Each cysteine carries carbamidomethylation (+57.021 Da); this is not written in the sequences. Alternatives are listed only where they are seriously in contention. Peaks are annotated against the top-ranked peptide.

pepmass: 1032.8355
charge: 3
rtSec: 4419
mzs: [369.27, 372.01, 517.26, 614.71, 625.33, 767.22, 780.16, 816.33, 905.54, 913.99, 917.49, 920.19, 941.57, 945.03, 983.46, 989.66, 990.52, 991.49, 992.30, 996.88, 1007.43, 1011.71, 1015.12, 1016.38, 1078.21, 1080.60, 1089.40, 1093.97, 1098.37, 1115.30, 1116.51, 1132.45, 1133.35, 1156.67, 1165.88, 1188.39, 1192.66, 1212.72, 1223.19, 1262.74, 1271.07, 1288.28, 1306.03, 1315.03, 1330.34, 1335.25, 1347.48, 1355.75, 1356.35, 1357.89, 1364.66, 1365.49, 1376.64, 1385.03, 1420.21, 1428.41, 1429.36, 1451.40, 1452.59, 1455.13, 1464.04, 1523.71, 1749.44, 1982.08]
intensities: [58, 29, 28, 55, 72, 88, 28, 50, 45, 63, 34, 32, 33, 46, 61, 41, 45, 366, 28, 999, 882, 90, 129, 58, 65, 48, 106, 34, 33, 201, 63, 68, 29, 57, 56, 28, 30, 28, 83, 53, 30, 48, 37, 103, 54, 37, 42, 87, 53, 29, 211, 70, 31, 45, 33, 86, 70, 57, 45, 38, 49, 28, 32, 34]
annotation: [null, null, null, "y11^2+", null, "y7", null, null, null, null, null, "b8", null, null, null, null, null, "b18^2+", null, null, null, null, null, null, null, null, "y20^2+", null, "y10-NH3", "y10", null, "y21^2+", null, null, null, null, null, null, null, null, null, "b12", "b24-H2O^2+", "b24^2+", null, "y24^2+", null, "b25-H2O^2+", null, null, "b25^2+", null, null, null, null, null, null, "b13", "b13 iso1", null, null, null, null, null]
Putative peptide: VITNQYNSPTGLYSSENISNFNNAVESK[Label:13C(6)]
Match confidence: strong
PTMs: a heavy SILAC label on K28; Elemental formula: C127[13C]6H204N36O49; Calculated monoisotopic mass: 3095.4779 Da; Precursor error: +2.2 ppm; Share of listed intensity explained: 28%; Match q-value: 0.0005; Protein's organism: Mus musculus; Neutral mass: 3095.485 Da; Residues the ladder does not order: V1-N4, Q5-N7, P9-L12, S14-N17, S19-F21, N22-A24, E26-K28

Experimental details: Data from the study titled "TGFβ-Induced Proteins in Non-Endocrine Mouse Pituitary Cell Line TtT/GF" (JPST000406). The sample was obtained from Mus musculus. Sample details: strain: TtT/GF; material: cultured cells; silac mix: vehicle (light) and TGFβ (heavy); fraction: fraction 4. Proteins were cut into peptides with trypsin. These spectra were measured on LTQ Orbitrap. Fragment masses are of low resolution, good to about 0.5 m/z.